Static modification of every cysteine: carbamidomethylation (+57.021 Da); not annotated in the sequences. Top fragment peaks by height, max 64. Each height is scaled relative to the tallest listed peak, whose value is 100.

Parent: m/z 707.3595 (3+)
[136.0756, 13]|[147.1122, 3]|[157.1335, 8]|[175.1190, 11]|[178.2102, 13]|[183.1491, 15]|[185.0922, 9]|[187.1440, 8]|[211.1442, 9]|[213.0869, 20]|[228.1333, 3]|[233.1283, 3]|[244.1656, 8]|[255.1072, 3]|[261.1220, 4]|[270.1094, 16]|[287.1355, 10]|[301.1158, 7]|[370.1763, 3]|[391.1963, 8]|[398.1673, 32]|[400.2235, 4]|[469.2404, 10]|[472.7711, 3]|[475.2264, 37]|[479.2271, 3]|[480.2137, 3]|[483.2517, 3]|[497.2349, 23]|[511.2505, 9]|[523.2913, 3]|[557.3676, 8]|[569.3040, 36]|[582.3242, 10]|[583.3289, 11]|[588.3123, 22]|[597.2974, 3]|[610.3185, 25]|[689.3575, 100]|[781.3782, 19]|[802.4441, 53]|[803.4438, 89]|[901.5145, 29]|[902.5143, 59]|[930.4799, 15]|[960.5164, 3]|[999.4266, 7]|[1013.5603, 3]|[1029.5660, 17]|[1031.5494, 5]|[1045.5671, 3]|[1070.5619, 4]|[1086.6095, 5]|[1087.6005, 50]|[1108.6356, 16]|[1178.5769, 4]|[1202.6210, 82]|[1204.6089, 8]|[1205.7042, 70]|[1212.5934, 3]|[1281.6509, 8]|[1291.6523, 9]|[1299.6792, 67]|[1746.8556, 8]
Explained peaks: {"147.1122": "y1", "244.1656": "y2", "569.3040": "y5", "781.3782": "y7", "391.1963": "y7^2+", "1746.8556": "y15", "930.4799": "y16^2+", "261.1220": "b2", "472.7711": "b8^2+", "233.1283": "a2", "136.0756": "imm Y"}
Candidate: YPLAVRPFYTMPDPNNPK
How sure: 0.90
Chemical formula: C99H146N24O26S
Monoisotopic mass: 2119.0561 Da
Explained intensity: 10%
Cleavages seen: 7 of 17
Order not fixed by the main ion series: Y1-P2, A4-F8, Y9-M11, P12-D13, P14-N16

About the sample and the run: Species in the dataset: Spodoptera frugiperda and Trichoplusia ni. The sample: strain: High Five; material: cells; extract: tryptic peptides, high pH reversed-phase prefractionated; method: MaxQuant Andromeda peak list, HCD FTMS. Protease for the digest: trypsin. Note that fragments of known charge are reported as if singly charged.